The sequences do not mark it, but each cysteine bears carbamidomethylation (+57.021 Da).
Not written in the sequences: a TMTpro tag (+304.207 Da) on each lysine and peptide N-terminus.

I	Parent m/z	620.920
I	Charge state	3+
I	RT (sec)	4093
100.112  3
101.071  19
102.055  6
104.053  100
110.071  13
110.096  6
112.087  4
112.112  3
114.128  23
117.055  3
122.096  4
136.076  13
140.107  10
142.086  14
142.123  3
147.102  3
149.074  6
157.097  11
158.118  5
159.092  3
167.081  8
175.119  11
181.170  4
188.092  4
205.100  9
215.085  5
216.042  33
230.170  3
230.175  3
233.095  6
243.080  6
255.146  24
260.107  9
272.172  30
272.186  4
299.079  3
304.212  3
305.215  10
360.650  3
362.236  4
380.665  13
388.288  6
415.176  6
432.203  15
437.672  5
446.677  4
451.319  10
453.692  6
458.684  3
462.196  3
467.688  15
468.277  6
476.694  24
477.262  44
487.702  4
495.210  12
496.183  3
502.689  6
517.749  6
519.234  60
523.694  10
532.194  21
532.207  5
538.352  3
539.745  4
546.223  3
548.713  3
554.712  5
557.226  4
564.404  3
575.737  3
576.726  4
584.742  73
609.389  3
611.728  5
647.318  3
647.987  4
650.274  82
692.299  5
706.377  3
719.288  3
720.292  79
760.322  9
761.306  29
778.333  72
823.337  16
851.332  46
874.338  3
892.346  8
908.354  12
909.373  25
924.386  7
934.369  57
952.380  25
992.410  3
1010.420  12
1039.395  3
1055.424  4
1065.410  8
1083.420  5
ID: GDY[+79.9663]MTMQMSCPR, 99%
Chemical formula: C66[13C]7H119N18[15N]2O26PS4 | Cleavages seen: 11 of 11 | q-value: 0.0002 | Measured neutral mass: 1859.738 Da | Residues the ladder does not order: none
Ions assigned: Q immonium 101.071, M immonium 104.053, R-17 immonium 112.087, Y immonium 136.076, y1 175.119, MT-28 internal 205.100, MT-18 internal 215.085, Y(ph) immonium 216.042, MT internal 233.095, y2-17 255.146, MQ internal 260.107, y2 272.172, intact tag 305.215, b1 362.236, y6-18^2+ 380.665, y3-17 415.176, y3 432.203, y7-17^2+ 446.677, b2 477.262, y4 519.234, y5 650.274, a3 692.299, b3 720.292, y6-18 760.322, y6-17 761.306, y6 778.333, a4 823.337, b4 851.332, y7-17 892.346, y7 909.373, a5 924.386, b5-18 934.369, b5 952.380, y8-18 992.410, y8 1010.420, a6 1055.424, b6-18 1065.410, b6 1083.420

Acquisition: The sample is from Homo sapiens. Sample conditions: strain: Panc 04.03; material: pancreatic cancer cells. Digestion protease: trypsin. Fragment spectra were generated by HCD and measured on Orbitrap Exploris 480.